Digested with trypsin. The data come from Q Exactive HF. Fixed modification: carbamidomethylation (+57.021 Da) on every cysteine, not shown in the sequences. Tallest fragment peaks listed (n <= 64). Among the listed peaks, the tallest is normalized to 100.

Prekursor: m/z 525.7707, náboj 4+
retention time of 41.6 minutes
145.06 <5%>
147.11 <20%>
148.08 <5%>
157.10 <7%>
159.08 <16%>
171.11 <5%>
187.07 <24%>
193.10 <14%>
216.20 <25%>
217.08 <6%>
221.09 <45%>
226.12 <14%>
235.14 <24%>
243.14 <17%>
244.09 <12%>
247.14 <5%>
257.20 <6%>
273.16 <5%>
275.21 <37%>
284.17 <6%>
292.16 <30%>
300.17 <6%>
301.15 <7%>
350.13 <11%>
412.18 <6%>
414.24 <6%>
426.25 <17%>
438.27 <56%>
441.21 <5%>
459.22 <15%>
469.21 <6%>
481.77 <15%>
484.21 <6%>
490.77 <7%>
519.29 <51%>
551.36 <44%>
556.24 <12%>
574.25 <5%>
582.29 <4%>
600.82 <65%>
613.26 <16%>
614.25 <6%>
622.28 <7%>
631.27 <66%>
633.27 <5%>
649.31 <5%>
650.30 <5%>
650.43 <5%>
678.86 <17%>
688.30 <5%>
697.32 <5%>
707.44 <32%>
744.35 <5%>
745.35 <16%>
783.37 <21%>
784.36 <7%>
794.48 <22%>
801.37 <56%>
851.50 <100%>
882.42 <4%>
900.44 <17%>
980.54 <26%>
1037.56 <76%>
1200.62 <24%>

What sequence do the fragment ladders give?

The precursor, m/z 525.7707 with charge state 4+, has neutral mass 2099.054 Da.

y ladder (C-terminus first), start = water + proton (19.018):
y1 147.11: +128.09 = K
y2 275.21: +128.10 = K
y3 438.27: +163.06 = Y
y4 551.36: +113.09 = L/I
y5 650.43: +99.07 = V
y6 707.44: +57.01 = G
y7 794.48: +87.04 = S
y8 851.50: +57.02 = G
y9 980.54: +129.04 = E
y10 1037.56: +57.02 = G
y11 1200.62: +163.06 = Y
From the final y ion to the full peptide (MH+): 899.44 = a stretch of undetermined residues

b ladder, read from the N-terminal end, beginning with a proton (1.007):
b2 243.14: +242.13 = possibly E + L/I, or K + N (order not shown)
b4 459.22: +216.08 = possibly D + T, or E + S (order not shown)
b5 574.25: +115.03 = D
b6 631.27: +57.02 = G
b7 744.35: +113.08 = L/I
b8 801.37: +57.02 = G
b9 900.44: +99.07 = V

The steps fix [242.13][216.08]DGLGVYGEGSGVLYKK, where a mass stands for residues that they leave open. Read L as L or I.

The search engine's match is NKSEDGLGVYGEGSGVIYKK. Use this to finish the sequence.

242.13 Da is NK, whose residues add up to 242.138.
216.08 Da is SE, whose residues add up to 216.075.
Whole peptide: calculated 2099.053 Da, measured 2099.054.

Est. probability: 99%
Matched peaks:
147.11  y_1
275.21  y_2
438.27  y_3
551.36  y_4
650.43  y_5
707.44  y_6
794.48  y_7
851.50  y_8
426.25  y_8^2
980.54  y_9
490.77  y_9^2
1037.56  y_10
519.29  y_10^2
1200.62  y_11
600.82  y_11^2
678.86  y_13^2
243.14  b_2
459.22  b_4
574.25  b_5
631.27  b_6
744.35  b_7
801.37  b_8
900.44  b_9
697.32  b_14^2
257.20  y_2-18
481.77  y_9-18^2
226.12  b_2-17
441.21  b_4-18
556.24  b_5-18
613.26  b_6-18
783.37  b_8-18
882.42  b_9-18
688.30  b_14-18^2
145.06  GS internal
157.10  GV internal
159.08  GE-28 internal
171.11  GL internal
187.07  GE internal
193.10  YG-28 internal
217.08  SE internal
221.09  YG internal
244.09  GEG internal
292.16  YK internal
301.15  GSGV internal
350.13  YGE internal